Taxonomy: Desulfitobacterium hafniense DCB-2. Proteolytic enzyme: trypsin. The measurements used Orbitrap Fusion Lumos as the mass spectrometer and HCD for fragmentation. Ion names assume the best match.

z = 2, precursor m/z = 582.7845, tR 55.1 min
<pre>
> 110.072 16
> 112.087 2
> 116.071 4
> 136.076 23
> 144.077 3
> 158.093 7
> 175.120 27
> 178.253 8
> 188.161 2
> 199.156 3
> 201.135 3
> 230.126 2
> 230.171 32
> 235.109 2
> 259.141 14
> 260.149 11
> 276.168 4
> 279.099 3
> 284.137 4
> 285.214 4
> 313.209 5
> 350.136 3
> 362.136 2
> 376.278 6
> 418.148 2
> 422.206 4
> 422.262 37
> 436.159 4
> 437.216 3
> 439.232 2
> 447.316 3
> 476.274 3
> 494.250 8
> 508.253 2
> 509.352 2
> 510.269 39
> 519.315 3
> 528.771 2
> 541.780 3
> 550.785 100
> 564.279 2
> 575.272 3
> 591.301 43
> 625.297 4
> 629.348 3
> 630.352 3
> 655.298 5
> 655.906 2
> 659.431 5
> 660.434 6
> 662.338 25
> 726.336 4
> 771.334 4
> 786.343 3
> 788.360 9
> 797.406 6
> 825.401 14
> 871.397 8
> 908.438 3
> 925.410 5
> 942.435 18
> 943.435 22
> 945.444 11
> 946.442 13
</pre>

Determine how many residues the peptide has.
It contains 7 residues.

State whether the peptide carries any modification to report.
Yes. What should be reported: a TMT 6/10/11-plex tag on the N-terminus and oxidation on M1.

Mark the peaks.
175.120 = y1, 276.168 = y2, 439.232 = y3, 510.269 = y4, 625.297 = y5, 788.360 = y6, 655.298 = b3, 726.336 = b4, 158.093 = y1-NH3, 259.141 = y2-NH3, 422.206 = y3-NH3, 771.334 = y6-NH3, 476.274 = b2-CH4SO, 591.301 = b3-CH4SO, 662.338 = b4-CH4SO, 825.401 = b5-CH4SO, 871.397 = b5-H2O, 550.785 = parent-CH4SO^2+, 350.136 = internal YDA, 112.087 = Imm-R-NH3, 136.076 = Imm-Y, 230.171 = intact tag

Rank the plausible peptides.
  (tmt)-M(ox)YDAYTR [99%]

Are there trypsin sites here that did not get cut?
Zero missed sites.

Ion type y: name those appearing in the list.
y1, y2, y3, y4, y5 and y6.